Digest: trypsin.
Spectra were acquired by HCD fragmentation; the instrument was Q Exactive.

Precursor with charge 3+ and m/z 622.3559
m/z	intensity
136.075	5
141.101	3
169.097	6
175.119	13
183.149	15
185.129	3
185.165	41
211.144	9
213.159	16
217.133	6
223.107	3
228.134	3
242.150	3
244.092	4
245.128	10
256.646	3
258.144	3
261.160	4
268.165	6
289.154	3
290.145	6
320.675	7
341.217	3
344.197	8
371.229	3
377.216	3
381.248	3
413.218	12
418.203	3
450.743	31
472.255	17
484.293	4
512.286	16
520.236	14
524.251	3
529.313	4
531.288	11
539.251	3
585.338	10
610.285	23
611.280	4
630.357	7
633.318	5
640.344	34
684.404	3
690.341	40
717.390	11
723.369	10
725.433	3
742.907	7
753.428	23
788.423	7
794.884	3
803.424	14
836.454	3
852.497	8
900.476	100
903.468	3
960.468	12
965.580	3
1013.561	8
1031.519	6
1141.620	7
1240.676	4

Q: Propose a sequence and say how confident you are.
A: VIPAPFVQIPLGITEDR - high, 99%

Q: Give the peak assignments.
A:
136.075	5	n/a
141.101	3	PA-CO internal
169.097	6	PA internal
175.119	13	y1
183.149	15	IP-CO internal
185.129	3	n/a
185.165	41	a2
211.144	9	IP internal
213.159	16	b2
217.133	6	PF-CO internal
223.107	3	n/a
228.134	3	VQ internal
242.150	3	QI internal
244.092	4	n/a
245.128	10	PF internal
256.646	3	n/a
258.144	3	n/a
261.160	4	n/a
268.165	6	PLG internal
289.154	3	n/a
290.145	6	y2
320.675	7	n/a
341.217	3	VQI internal
344.197	8	PFV internal
371.229	3	n/a
377.216	3	n/a
381.248	3	b4
413.218	12	PAPF internal
418.203	3	n/a
450.743	31	y8^2
472.255	17	PFVQ internal
484.293	4	n/a
512.286	16	PAPFV internal
520.236	14	y4
524.251	3	n/a
529.313	4	n/a
531.288	11	n/a
539.251	3	n/a
585.338	10	PFVQI internal
610.285	23	n/a
611.280	4	n/a
630.357	7	n/a
633.318	5	y5
640.344	34	PAPFVQ internal
684.404	3	n/a
690.341	40	y6
717.390	11	n/a
723.369	10	n/a
725.433	3	n/a
742.907	7	y13^2
753.428	23	n/a
788.423	7	n/a
794.884	3	n/a
803.424	14	y7
836.454	3	n/a
852.497	8	b8
900.476	100	y8
903.468	3	n/a
960.468	12	n/a
965.580	3	b9
1013.561	8	y9
1031.519	6	n/a
1141.620	7	y10
1240.676	4	y11

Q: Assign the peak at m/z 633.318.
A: What appears at m/z 633.318 is y5, namely the last 5 residues (ITEDR), charge 1+.

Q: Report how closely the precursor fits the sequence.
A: With a calculated m/z of 622.3559, the error comes to 0.0 ppm.